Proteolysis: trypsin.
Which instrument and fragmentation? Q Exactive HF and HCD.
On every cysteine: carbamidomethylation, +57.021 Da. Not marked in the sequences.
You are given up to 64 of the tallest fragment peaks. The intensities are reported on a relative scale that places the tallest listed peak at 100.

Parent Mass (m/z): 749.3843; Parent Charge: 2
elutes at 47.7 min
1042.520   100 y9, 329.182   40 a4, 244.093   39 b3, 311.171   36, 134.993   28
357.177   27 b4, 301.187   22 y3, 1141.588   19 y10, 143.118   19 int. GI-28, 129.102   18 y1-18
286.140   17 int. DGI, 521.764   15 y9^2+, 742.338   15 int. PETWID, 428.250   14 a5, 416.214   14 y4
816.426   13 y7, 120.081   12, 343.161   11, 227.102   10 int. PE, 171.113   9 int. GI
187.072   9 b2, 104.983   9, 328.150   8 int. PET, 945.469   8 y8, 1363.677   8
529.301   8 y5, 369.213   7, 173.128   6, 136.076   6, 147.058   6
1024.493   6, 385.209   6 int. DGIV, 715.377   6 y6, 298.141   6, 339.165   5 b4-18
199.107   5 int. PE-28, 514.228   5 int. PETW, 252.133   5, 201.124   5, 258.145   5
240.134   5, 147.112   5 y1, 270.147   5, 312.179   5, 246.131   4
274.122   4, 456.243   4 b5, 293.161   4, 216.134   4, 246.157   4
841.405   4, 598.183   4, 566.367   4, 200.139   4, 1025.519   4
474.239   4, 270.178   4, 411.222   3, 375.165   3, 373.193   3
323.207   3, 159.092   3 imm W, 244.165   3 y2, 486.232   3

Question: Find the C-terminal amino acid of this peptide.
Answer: K, lysine.

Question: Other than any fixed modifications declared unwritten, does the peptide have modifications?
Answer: No, none.

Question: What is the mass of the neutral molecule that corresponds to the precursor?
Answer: Neutral mass: 1496.754 Da; formula: (m/z − 1.00728) × 2.

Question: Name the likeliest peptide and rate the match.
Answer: {"ADGIVPETWIDGPK": "high"}